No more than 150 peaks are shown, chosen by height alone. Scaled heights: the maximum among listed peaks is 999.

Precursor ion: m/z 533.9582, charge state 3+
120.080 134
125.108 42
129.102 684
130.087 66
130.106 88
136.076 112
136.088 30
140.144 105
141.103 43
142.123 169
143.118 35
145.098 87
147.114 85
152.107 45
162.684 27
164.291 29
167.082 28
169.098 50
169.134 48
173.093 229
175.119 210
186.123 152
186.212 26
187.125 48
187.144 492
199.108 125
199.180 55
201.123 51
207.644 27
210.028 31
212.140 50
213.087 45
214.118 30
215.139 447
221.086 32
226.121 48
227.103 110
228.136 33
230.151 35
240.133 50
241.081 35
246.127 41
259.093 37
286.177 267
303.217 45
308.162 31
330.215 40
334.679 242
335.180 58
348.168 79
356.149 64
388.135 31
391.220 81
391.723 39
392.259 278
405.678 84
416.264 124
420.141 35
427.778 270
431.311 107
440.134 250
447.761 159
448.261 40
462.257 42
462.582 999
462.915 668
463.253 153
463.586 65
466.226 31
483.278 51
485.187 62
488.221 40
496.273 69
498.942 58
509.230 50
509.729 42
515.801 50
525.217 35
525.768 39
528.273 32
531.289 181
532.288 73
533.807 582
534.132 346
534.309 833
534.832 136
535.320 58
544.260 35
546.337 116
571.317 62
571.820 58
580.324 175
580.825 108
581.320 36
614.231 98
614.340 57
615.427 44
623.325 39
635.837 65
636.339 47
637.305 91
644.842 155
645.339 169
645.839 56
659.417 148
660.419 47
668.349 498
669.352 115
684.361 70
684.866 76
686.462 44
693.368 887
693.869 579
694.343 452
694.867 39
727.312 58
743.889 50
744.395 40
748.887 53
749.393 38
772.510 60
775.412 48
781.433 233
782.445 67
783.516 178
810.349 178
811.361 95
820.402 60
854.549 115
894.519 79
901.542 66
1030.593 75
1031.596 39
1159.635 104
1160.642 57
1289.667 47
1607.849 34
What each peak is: 175.119 y1 +R | 303.217 y2 +K | 431.311 y3 +K | 546.337 y4 +N[Deamidated] | 659.417 y5 +L | 330.215 y5^2 | 772.510 y6 +I | 901.542 y7 +E | 1030.593 y8 +E | 515.801 y8^2 | 1159.635 y9 +E | 580.324 y9^2 | 644.842 y10^2 +E | 693.368 y11^2 +P | 462.582 y11^3 | 743.889 y12^2 +T | 215.139 b2 +LT | 207.644 y3-NH3^2 | 571.317 y9-H2O^2 | 635.837 y10-H2O^2 | 684.361 y11-H2O^2 | 810.349 b7-H2O | 187.144 a2 | 356.149 internal-PEE | 388.135 internal-EEE | 485.187 internal-PEEE | 614.231 internal-PEEEE | 727.312 internal-PEEEEI | 462.915 y11^3 iso1 | 463.253 y11^3 iso2 | 463.586 y11^3 iso3 | 571.820 y9-H2O^2 iso1 | 580.825 y9^2 iso1 | 636.339 y10-H2O^2 iso1 | 645.339 y10^2 iso1 | 645.839 y10^2 iso2 | 660.419 y5 iso1 | 684.866 y11-H2O^2 iso1 | 693.869 y11^2 iso1 | 744.395 y12^2 iso1 | 1031.596 y8 iso1 | 1160.642 y9 iso1
Hits:
1. LTPEEEEILN[Deamidated]KKR, 99%
PTMs: deamidation on N10
Formula: C69H118N18O25
Precursor error: +0.8 ppm
Bond coverage: 12 of 12
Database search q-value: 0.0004
Species: Homo sapiens
Observed mass: 1598.853 Da
Order not shown by the fragments: none

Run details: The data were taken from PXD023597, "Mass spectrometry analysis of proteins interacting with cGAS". The sample material stems from Homo sapiens. Experimental condition: strain: HEK293A; material: cell lysate immunoprecipitate; extract: S-protein agarose pull-down, SDS-PAGE gel slices, trypsin digest. Peptides were generated by digestion with trypsin. These are HCD spectra acquired on LTQ Orbitrap Elite.